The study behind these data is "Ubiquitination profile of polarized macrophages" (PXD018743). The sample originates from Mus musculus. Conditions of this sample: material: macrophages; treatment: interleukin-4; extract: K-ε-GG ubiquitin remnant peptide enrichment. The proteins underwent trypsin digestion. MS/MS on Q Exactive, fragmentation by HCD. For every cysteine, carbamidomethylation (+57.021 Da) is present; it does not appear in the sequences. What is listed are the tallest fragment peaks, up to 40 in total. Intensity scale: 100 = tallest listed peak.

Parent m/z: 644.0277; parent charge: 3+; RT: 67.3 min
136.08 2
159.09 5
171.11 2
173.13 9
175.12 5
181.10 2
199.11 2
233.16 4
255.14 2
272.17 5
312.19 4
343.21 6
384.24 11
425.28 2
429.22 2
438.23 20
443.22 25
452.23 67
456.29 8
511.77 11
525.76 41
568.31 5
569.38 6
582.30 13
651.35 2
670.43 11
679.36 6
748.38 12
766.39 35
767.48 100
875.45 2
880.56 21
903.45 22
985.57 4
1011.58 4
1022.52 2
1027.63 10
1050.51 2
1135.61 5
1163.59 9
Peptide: RPYYVSHFLPTLLAPR
Confidence: very high
Mods: none
Molecular formula: C93H140N24O21
Matched intensity: 87%
Backbone bonds with an ion: 11 of 15
From protein: Fanconi anemia group A protein homolog (Fanca, Q9JL70)
Species: Mus musculus
Stretches of unproven order: R1-V5
Ion assignments:
136.08 2 Imm-Y
159.09 5 ?
171.11 2 internal PT-CO
173.13 9 ?
175.12 5 y1
181.10 2 internal PT-H2O
199.11 2 internal PT
233.16 4 ?
255.14 2 y2-NH3
272.17 5 y2
312.19 4 internal LPT
343.21 6 y3
384.24 11 y7++
425.28 2 internal LPTL
429.22 2 ?
438.23 20 ?
443.22 25 b7-H2O++
452.23 67 b7++
456.29 8 y4
511.77 11 ?
525.76 41 b8++
568.31 5 ?
569.38 6 y5
582.30 13 b9++
651.35 2 ?
670.43 11 y6
679.36 6 b5
748.38 12 b6-H2O
766.39 35 b6
767.48 100 y7
875.45 2 a7
880.56 21 y8
903.45 22 b7
985.57 4 ?
1011.58 4 ?
1022.52 2 a8
1027.63 10 y9
1050.51 2 b8
1135.61 5 a9
1163.59 9 b9